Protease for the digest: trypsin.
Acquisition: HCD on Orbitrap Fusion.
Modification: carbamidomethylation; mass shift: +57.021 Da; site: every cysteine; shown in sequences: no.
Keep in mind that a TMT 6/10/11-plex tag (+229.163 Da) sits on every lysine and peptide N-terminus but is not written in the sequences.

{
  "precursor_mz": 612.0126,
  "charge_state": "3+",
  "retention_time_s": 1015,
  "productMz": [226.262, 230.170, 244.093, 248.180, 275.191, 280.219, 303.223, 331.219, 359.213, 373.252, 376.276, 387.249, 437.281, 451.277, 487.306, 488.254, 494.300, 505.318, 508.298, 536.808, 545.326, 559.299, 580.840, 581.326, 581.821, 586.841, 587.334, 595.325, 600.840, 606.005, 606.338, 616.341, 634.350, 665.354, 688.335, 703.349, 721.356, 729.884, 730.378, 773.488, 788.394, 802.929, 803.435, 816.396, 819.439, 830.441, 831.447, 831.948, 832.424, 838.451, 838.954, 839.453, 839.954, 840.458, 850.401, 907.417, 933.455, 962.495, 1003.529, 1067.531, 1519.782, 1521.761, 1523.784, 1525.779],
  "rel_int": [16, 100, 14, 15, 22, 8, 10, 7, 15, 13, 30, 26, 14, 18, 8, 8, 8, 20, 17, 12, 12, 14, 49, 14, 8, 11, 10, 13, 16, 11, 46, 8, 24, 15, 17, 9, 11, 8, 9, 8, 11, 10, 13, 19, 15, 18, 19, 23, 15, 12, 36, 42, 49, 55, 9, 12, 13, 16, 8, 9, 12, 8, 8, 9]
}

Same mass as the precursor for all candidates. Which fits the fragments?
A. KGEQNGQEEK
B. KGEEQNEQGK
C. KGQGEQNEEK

A, that is, KGEQNGQEEK. The number of matched b and y ions is 12 for A, 4 for B and 6 for C.

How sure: 0.99
Fragment matches:
230.170	intact tag
376.276	y1
387.249	b3++
451.277	b4++
487.306	y2-H2O
505.318	y2
508.298	b5++
536.808	b6++
600.840	b7++
606.005	precursor-H2O+++
606.338	precursor-NH3+++
616.341	y3-H2O
634.350	y3
665.354	b8++
721.356	b9-NH3++
729.884	b9++
773.488	b3
819.439	y5